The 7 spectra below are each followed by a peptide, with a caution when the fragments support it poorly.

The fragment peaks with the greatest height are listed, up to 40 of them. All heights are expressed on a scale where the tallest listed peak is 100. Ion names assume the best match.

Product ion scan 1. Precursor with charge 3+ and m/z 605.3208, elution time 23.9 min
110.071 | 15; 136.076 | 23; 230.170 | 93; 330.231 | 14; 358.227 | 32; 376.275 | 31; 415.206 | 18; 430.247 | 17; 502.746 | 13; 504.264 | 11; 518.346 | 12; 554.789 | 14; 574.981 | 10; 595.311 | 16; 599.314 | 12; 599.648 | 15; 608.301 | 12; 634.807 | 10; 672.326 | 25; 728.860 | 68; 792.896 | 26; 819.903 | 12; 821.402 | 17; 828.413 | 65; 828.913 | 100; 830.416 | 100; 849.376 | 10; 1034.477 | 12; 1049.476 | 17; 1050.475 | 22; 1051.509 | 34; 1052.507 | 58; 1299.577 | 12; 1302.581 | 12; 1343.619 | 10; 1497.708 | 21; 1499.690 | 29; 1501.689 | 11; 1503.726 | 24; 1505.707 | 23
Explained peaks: y1 at 376.28; y3 at 518.35; y5^2 at 415.21; y9^2 at 608.30; y11 at 1343.62; y11^2 at 672.33; y12^2 at 728.86; b1 at 358.23; y10-18^2 at 634.81; a1 at 330.23; prec-18^3 at 599.31; prec-17^3 at 599.65; whole tag at 230.17
Suggested sequence: (tmt)-QLGAGSIEEC(cam)AAK(tmt) with a sodium ion in place of a proton (+21.982 Da) (unlocalised)
Estimated probability: 90%
From protein: Plasminogen (PLG, P00747)
Location: 40-52
Organism: Homo sapiens

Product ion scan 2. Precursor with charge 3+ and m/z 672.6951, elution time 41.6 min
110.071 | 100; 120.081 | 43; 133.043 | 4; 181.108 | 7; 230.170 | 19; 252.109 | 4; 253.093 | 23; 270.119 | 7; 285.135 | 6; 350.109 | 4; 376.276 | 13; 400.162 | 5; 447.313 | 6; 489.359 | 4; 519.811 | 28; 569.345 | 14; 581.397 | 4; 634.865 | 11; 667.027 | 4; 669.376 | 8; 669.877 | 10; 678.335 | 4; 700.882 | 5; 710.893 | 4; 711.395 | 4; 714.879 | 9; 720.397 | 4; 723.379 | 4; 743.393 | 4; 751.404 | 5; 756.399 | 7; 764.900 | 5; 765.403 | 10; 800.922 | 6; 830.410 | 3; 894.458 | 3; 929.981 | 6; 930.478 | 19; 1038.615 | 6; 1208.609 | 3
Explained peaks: y1 at 376.28; y2 at 447.31; y7 at 1038.62; y7^2 at 519.81; y11^2 at 669.88; b4 at 678.34; prec-17^3 at 667.03; whole tag at 230.17
Suggested sequence: (tmt)-TMSEVGGSVEDLIAK(tmt) with a sodium ion in place of a proton (+21.982 Da); the site is not settled
Estimated probability: 25%
Lower-ranked matches: something unlisted - 75%

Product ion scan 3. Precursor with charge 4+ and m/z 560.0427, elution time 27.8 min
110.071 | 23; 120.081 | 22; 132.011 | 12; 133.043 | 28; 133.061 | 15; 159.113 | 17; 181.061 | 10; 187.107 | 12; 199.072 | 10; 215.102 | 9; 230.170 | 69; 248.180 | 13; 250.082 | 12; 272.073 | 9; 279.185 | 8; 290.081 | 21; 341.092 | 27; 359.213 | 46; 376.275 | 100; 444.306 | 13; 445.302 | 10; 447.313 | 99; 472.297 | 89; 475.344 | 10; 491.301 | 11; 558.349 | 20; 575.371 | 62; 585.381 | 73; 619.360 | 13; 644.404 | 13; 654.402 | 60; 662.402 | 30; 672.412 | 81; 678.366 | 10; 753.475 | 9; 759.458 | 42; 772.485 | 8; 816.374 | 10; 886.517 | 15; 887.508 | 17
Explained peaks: y1 at 376.28; b1 at 359.21; b2 at 472.30; b3 at 585.38; b4 at 672.41; b4-18 at 654.40; a2 at 444.31; whole tag at 230.17
Suggested sequence: (tmt)-ELLSSWLQ(deam)SDDEPEK(tmt) isolated at M+2
Estimated probability: 60%
Lower-ranked matches: something unlisted - 40%

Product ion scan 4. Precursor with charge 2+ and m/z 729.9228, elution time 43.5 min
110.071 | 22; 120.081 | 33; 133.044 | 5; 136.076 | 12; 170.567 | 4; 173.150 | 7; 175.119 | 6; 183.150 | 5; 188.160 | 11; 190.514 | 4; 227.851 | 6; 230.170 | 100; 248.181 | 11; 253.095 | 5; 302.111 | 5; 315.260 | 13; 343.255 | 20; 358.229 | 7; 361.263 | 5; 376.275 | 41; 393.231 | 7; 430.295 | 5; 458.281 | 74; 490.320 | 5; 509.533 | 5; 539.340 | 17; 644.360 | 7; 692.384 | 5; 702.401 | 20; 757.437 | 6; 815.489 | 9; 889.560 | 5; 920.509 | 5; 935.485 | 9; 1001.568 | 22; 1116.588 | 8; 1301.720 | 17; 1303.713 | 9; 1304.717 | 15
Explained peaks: y1 at 376.28; y2 at 539.34; y3 at 702.40; y4 at 815.49; y5 at 1001.57; y6 at 1116.59; b1 at 343.26; b2 at 458.28; b3 at 644.36; b4 at 757.44; b5 at 920.51; a1 at 315.26; immonium Y at 136.08; whole tag at 230.17
Suggested sequence: (tmt)-LN(deam)WIYYK(tmt)
Estimated probability: 99%
Modifications: a TMT 6/10/11-plex tag on the N-terminus, deamidation on N2 and a TMT 6/10/11-plex tag on K7
Monoisotopic mass: 1457.8324 Da
From protein: Retinoschisin (RS1, O15537)
Location: 161-167
Organism: Homo sapiens

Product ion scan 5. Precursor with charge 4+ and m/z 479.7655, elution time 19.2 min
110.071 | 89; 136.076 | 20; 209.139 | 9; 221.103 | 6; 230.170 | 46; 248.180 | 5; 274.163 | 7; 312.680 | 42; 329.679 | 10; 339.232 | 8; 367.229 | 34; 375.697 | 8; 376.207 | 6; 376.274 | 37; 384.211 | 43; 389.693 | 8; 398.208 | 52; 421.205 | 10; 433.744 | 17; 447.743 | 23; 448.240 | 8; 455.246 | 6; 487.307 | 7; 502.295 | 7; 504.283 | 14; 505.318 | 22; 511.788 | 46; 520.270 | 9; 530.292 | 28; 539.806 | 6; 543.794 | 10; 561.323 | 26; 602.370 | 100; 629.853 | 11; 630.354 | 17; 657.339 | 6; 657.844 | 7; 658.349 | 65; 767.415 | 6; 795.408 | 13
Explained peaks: y1 at 376.27; y2 at 505.32; y3 at 602.37; y6^2 at 455.25; y7^2 at 511.79; y8^2 at 561.32; y9^2 at 629.85; b1 at 367.23; b2 at 530.29; b3 at 658.35; b3^2 at 329.68; b4 at 795.41; b4^2 at 398.21; b5^2 at 447.74; b6^2 at 504.28; b7^2 at 539.81; b9^2 at 657.84; y2-18 at 487.31; b4-17^2 at 389.69; a1 at 339.23; a2 at 502.30; a3 at 630.35; a4 at 767.42; internal LAVD(na) at 421.21; immonium H at 110.07; immonium Y at 136.08; whole tag at 230.17
Suggested sequence: (tmt)-HYQHVLAVDPEK(tmt) with a sodium ion in place of a proton (+21.982 Da); the site is not settled
Estimated probability: 90%
From protein: Amyloid beta precursor like protein 2 (APLP2, Q06481)
Location: 510-521
Organism: Homo sapiens

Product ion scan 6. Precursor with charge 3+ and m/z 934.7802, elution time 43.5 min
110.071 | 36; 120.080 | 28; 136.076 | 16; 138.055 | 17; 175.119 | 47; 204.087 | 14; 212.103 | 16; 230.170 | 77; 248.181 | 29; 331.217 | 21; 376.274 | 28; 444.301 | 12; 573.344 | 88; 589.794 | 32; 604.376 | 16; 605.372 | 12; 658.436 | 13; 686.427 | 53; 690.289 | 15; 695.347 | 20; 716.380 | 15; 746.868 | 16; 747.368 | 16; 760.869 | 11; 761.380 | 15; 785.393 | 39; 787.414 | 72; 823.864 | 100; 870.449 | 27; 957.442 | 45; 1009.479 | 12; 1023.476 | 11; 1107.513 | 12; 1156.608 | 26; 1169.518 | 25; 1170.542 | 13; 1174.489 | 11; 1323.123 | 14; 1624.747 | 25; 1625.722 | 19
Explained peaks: y1 at 175.12; y6 at 785.39; y8 at 957.44; y10 at 1169.52; y14 at 1624.75; b1 at 331.22; b2 at 444.30; b3 at 573.34; b4 at 686.43; a4 at 658.44; immonium F at 120.08; immonium Y at 136.08; whole tag at 230.17
Suggested sequence: (tmt)-TLEIPGNSDPNMIPDGDFNSYVR, carrying a sodium ion in place of a proton (+21.982 Da) at an undetermined site
Estimated probability: 40%
Lower-ranked matches: something unlisted - 60%

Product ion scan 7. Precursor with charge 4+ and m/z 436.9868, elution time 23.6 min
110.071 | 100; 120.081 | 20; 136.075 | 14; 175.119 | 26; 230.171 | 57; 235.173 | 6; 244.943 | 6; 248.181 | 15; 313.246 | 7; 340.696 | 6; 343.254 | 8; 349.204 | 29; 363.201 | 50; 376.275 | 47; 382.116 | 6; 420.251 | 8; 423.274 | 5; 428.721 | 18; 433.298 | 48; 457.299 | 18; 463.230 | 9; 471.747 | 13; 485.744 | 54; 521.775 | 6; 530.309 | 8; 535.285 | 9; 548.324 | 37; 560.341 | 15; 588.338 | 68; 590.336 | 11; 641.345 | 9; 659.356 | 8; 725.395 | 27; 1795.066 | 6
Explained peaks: y1 at 376.28; y2 at 433.30; y3 at 548.32; b1 at 343.25; b2 at 457.30; b3 at 588.34; b4 at 725.40; b4^2 at 363.20; b5^2 at 428.72; b6^2 at 485.74; y3-18 at 530.31; y4-17 at 659.36; a3 at 560.34; immonium H at 110.07; whole tag at 230.17
Suggested sequence: (tmt)-LNMHMNVQN(deam)GK(tmt)
Estimated probability: 90%
Modifications: a TMT 6/10/11-plex tag on the N-terminus, deamidation on N9 and a TMT 6/10/11-plex tag on K11
Monoisotopic mass: 1743.9166 Da
From protein: Amyloid-beta precursor protein (APP, P05067)
Location: 41-51
Organism: Homo sapiens

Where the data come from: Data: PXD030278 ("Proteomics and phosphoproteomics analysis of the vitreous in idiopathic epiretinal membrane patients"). The sample was prepared from Homo sapiens. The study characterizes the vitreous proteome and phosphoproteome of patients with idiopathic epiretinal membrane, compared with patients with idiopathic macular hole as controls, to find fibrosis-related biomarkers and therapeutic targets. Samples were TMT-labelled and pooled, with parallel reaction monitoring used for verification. Experimental condition: material: vitreous humor. Digested with trypsin. Recorded with HCD fragmentation (instrument: Orbitrap Exploris 480).